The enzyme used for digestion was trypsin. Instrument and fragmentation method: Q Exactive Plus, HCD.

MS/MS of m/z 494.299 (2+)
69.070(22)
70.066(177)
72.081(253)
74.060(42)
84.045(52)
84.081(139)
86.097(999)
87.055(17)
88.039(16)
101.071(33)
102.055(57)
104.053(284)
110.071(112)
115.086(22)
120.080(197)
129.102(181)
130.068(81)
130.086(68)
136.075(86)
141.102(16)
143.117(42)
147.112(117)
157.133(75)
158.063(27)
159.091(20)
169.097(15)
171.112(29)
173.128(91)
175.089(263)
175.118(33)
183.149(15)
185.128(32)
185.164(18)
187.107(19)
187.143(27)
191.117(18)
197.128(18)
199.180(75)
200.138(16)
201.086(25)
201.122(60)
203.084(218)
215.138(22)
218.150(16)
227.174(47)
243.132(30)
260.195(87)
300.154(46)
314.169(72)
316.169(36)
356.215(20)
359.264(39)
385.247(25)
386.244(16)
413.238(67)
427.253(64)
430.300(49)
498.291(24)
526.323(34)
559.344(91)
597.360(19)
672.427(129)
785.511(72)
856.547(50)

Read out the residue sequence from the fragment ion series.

Precursor m/z 494.299, charge 2+, neutral mass 986.583 Da.

y ladder from the C-terminus, baseline water + proton = 19.018:
y1 147.112: +128.094 = K
y2 260.195: +113.083 = L/I
y3 359.264: +99.069 = V
y4 430.300: +71.036 = A
y5 559.344: +129.044 = E
y6 672.427: +113.083 = L/I
y7 785.511: +113.084 = L/I
y8 856.547: +71.036 = A
Spacing between the final y ion and MH+: 131.04 = M

The b ladder begins at 1.007 (a proton) and is read from the N-terminus:
b2 203.084: +202.077 = a gap, perhaps A + M, or D + S, or T + T
b3 316.169: +113.085 = L/I

The matched peptide reads MAIIEAVLK and has a calculated mass of 986.583 Da. The mass differences alone cannot distinguish L from I.

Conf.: almost certain, 99%
Interpreted peaks:
immonium V 72.08
immonium E-H2O 84.05
immonium K-NH3 84.08
immonium L/I 86.10
immonium E 102.06
immonium M 104.05
y1-H2O 129.10
y1-NH3 130.09
internal AV-CO 143.12
y1 147.11
internal AI-CO 157.13
internal AV 171.11
a2 175.09
internal AI 185.13
internal II-CO 199.18
internal EA 201.09
b2 203.08
internal IE-CO 215.14
internal II 227.17
internal IE 243.13
y2 260.20
internal EAV 300.15
internal IEA 314.17
b3 316.17
internal IIE 356.22
y3 359.26
internal IEAV 413.24
internal AIIE 427.25
y4 430.30
y5 559.34
y6 672.43
y7 785.51
y8 856.55